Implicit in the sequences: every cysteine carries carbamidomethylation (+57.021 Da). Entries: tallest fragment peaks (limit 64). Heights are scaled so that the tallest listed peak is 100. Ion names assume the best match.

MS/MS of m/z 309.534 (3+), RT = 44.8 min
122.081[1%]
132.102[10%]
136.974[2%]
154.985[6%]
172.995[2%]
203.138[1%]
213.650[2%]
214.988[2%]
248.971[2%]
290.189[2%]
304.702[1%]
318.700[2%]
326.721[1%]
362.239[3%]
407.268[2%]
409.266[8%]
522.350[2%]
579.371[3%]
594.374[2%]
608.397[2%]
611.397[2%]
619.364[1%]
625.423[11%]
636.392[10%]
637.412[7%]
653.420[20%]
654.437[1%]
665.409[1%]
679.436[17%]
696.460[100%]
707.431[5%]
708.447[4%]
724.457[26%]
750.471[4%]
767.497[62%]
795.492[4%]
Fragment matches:
- y1 +L, 132.102
- y2 +A, 203.138
- b3^2 +RLR, 213.650
- b6 +LGG, 653.420
- b7 +A, 724.457
- b8 +A, 795.492
- b3-NH3, 409.266
- b4-NH3, 522.350
- b5-NH3, 579.371
- b5-NH3^2, 290.189
- b6-NH3, 636.392
- b6-NH3^2, 318.700
- b7-NH3, 707.431
- a6, 625.423
- a7, 696.460
- a8, 767.497
First choice: RLRLGGAAL
Estimated probability: 0.99
Modified residues: none; Calculated monoisotopic mass: 925.5821 Da; Share of listed intensity explained: 81%; Residues whose order the peaks leave open: R1-R3, L4-G6

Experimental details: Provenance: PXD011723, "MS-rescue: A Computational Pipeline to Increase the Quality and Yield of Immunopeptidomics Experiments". Taxonomy: Homo sapiens. Detergent lysis, W6/32 anti-HLA class I immunoprecipitation, acid elution, reversed-phase prefractionation pooled into two fractions (odd/even), nano-UPLC-MS/MS on Orbitrap Fusion Lumos, unspecific cleavage, label-free. Peptides analyzed as is, no protease digest. What were the spectra measured on? Orbitrap Fusion Lumos.